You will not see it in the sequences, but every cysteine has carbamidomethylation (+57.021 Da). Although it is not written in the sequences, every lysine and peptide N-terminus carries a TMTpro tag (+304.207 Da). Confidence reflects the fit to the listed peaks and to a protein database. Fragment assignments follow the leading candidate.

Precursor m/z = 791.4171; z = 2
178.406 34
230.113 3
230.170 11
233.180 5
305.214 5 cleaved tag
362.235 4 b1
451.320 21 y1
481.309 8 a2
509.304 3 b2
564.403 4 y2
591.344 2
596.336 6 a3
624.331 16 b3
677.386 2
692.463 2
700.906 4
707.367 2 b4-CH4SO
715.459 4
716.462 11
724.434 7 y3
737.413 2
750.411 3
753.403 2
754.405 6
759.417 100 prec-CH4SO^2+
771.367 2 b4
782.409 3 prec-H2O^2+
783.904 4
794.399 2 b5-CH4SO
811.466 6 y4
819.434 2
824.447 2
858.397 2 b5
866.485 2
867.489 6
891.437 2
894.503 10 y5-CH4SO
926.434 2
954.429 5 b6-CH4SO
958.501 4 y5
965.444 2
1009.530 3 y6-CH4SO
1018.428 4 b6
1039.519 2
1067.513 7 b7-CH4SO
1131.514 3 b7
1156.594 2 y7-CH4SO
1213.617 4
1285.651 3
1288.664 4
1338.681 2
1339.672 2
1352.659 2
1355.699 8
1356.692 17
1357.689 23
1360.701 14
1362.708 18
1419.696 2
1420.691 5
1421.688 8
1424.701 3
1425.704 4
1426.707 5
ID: GFDM(+15.99)SCIK (confidence 99%)
Molecular formula: C56[13C]14H114N12[15N]4O20S2
Theoretical neutral mass: 1580.8188 Da
Backbone bonds with an ion: 7 of 7
Taxon: Homo sapiens
Specificity: one end was not made by the enzyme

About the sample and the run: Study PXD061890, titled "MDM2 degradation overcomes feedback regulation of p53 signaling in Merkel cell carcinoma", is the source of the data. Taxon: Homo sapiens. The peptides come from proteins digested with trypsin. The instrument was Orbitrap Fusion Lumos, and the fragmentation method was HCD.